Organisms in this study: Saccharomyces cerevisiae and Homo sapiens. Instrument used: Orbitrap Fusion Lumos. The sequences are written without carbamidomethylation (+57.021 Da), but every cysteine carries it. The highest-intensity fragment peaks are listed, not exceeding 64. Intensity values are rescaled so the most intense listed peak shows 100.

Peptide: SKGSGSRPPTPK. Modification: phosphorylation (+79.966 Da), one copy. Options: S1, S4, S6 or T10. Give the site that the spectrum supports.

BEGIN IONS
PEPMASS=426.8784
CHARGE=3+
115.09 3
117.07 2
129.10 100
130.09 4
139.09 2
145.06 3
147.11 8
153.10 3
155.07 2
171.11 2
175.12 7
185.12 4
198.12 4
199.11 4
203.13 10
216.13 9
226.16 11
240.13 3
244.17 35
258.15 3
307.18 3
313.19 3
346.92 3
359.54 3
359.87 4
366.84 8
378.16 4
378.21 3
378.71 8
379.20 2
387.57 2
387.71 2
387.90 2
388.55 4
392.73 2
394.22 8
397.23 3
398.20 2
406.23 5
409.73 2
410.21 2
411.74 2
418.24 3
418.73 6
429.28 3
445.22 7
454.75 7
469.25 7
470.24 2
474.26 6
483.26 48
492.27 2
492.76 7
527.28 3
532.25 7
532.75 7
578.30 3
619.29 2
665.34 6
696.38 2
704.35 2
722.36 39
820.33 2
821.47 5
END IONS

T10 carries the modification: SKGSGSRPPT[+79.9663]PK. A modification at T10 accounts for b8++ at 379.20 and y5 at 619.29, whereas one at S6 does not. The fragment evidence, b8++ at 379.20 and y5 at 619.29, agrees with T10 but not with S4. Ion(s) b2 at 216.13, b8++ at 379.20 and y10++ at 532.25: match for T10, no match for S1.

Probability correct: 0.95
Matched peaks:
y1-H2O: 129.10
y1-NH3: 130.09
y1: 147.11
b2-H2O: 198.12
b2-NH3: 199.11
b2: 216.13
y2-H2O: 226.16
y2: 244.17
b8++: 379.20
prec-H3PO4+++: 394.22
y9-H3PO4++: 454.75
b10-H3PO4++: 469.25
y10-H3PO4++: 483.26
y10++: 532.25
y10++ 13C: 532.75
y5: 619.29
y8-H3PO4: 821.47